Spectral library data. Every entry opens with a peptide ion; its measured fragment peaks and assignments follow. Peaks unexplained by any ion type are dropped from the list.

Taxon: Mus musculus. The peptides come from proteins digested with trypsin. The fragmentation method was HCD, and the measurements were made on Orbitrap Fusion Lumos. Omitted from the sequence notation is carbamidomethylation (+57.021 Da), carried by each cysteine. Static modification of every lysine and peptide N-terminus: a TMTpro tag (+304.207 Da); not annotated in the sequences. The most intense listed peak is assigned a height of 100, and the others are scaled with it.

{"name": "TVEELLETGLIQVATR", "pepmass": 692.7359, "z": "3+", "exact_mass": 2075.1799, "m_z": [102.055, 175.119, 305.215, 347.202, 406.262, 505.331, 574.332, 634.374, 687.416, 763.416, 800.501, 857.522, 876.502, 958.570, 989.583, 1087.608, 1200.695], "y": [12, 12, 7, 7, 20, 33, 17, 21, 26, 100, 12, 47, 75, 43, 13, 22, 9], "ann": ["E immonium", "y1", "cleaved tag", "y3", "b1", "b2", "y5", "b3", "y6", "b4", "y7", "y8", "b5", "y9", "b6", "y10", "y11"]}
Reliability: 0.99

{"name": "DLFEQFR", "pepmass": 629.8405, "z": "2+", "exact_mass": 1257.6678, "m_z": [101.071, 112.087, 120.081, 158.092, 175.119, 305.161, 305.215, 322.187, 405.177, 420.242, 450.246, 505.331, 533.326, 680.394, 726.356, 809.437, 839.442, 937.503], "y": [5, 5, 46, 10, 43, 12, 12, 9, 6, 25, 25, 5, 51, 21, 6, 24, 100, 17], "ann": ["Q immonium", "R-NH3 immonium", "F immonium", "y1-NH3", "y1", "y2-NH3", "cleaved tag", "y2", "int(FEQ)", "b1", "y3", "a2", "b2", "b3", "y5", "b4", "y6", "b5"]}
Reliability: 0.99

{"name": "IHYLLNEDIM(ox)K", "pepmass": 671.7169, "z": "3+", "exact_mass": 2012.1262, "m_z": [110.071, 136.076, 216.098, 228.134, 244.093, 249.160, 267.682, 277.155, 278.182, 299.681, 301.130, 305.215, 356.223, 359.120, 359.714, 390.304, 416.256, 418.299, 451.320, 472.203, 472.798, 527.363, 529.820, 534.357, 555.358, 580.343, 594.341, 598.356, 643.341, 647.442, 651.855, 690.426, 711.440, 718.421, 762.469, 826.467, 831.507, 891.513, 944.590, 955.505, 1005.555, 1069.558, 1118.643, 1302.695], "y": [18, 52, 3, 4, 7, 4, 6, 3, 80, 4, 3, 17, 3, 6, 100, 8, 48, 44, 45, 4, 9, 9, 10, 37, 83, 4, 8, 30, 7, 14, 20, 9, 9, 28, 13, 8, 20, 8, 7, 3, 8, 4, 4, 3], "ann": ["H immonium", "Y immonium", "int(NE-CO)", "int(LN)", "int(NE)", "int(YL-CO)", "y2-CH4SO 2+", "int(YL)", "b2 2+", "y2 2+", "int(HY)", "cleaved tag", "y3 2+", "int(NED)", "b3 2+", "a1", "b4 2+", "b1", "y1", "int(LNED)", "b5 2+", "a2", "b6 2+", "y2-CH4SO", "b2", "y2-H2O", "b7 2+", "y2", "b8-NH3 2+", "y3-CH4SO", "b8 2+", "a3", "y3", "b3", "y4-CH4SO", "y4", "b4", "y5-CH4SO", "b5", "y5", "y6-CH4SO", "y6", "y7-CH4SO", "b8"]}
Reliability: 0.99